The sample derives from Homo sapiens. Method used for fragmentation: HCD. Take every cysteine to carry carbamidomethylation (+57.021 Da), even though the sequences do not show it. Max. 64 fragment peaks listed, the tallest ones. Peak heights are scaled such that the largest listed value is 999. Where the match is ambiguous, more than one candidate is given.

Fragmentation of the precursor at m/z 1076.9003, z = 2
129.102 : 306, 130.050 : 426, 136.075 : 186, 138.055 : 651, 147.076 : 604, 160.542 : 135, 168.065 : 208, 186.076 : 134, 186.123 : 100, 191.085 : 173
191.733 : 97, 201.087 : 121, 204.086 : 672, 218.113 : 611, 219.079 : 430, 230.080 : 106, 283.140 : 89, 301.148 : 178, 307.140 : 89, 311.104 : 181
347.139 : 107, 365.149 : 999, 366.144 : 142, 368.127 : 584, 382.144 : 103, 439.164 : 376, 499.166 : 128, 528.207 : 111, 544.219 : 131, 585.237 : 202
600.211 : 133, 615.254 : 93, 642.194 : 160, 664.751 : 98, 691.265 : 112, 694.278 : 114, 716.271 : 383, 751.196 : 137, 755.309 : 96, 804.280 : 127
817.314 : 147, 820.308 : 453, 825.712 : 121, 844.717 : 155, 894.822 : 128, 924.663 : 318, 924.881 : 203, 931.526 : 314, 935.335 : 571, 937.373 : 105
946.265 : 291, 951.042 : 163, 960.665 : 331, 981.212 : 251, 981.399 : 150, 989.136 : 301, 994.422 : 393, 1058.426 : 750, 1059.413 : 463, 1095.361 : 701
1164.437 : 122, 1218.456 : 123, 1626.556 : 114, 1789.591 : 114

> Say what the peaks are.
y1+ +Q 147.076, y2+ +A 218.113, y3+ +M[+15.9949] 365.149, y4+ +Y 528.207, y5+ +G 585.237, y6+ +M 716.271, y7+ +T 817.314, y10+ +PGS 1058.426, y11+ +C 1218.456, b2+ +GK 186.123, b3+ +D 301.148, b6+ +TCE 691.265, b7+ +E 820.308, b8+ +D 935.335, b9+ +C 1095.361, b16++ 894.822, y1-NH3+ 130.050, y2-NH3+ 201.087, y3-H2O+ 347.139, y10-CH4SO+ 994.422, b3-H2O+ 283.140, b5-H2O+ 544.219, b15-H2O++ 804.280, int(M[+15.9949]A-CO) 191.085, int(M[+15.9949]A) 219.079, int(YM[+15.9949]) 311.104, int(GYM[+15.9949]) 368.127, int(YM[+15.9949]A) 382.144, int(GYM[+15.9949]A) 439.164, int(MGYM[+15.9949]) 499.166, imm. Y 136.075

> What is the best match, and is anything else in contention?
- GKDTCEEDCPGSTMGYM[+15.9949]AQ (confident)

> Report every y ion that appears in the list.
y1, y2, y3, y4, y5, y6, y7, y10 and y11.

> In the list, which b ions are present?
b2, b3, b6, b7, b8, b9 and b16.

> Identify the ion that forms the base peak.
The signal at m/z 365.149 is annotated y3+: the last 3 residues (MAQ), charge 1+.

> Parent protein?
A-kinase anchor protein 4 (AKAP4, Q5JQC9), residues 562 to 580.